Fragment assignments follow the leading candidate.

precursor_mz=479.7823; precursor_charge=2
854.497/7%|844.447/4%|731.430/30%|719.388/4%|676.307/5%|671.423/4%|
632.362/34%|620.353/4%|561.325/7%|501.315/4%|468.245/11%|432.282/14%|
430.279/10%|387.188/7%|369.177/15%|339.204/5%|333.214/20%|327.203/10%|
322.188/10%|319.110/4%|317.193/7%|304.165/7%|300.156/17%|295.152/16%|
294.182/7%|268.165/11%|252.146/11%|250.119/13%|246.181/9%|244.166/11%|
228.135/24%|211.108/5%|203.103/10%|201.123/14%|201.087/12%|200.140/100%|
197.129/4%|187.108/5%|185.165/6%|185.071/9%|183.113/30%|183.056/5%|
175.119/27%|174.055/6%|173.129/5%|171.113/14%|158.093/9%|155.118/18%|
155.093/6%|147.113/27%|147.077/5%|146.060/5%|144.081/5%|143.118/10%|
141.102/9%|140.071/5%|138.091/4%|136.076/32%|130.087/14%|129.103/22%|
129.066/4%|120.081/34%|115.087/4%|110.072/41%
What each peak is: 200.140 (a2), 632.362 (y6), 731.430 (y7), 147.113 (y1), 228.135 (b2), 129.103 (y1-H2O), 333.214 (y3), 300.156 (int. VAE), 432.282 (y4), 130.087 (y1-NH3), 327.203 (b3), 246.181 (y2), 561.325 (y5), 387.188 (int. AEVS), 211.108 (b2-NH3)
Best match: NLVAEVSVK
Assignment confidence: confident
Molecular formula: C42H75N11O14 | Calculated mass: 957.5495 Da | Error: +0.6 ppm | Explained intensity: 40% | Bonds covered: 7 of 8 | Observed mass: 957.550 Da

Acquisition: Species listed for the study: Spodoptera frugiperda and Trichoplusia ni. Sample details: strain: Sf21; material: cells; extract: tryptic peptides, high pH reversed-phase prefractionated; method: MaxQuant Andromeda peak list, HCD FTMS. Cleavage enzyme: trypsin. The peak lists were processed by MaxQuant, which moves fragments of known charge to their 1+ m/z.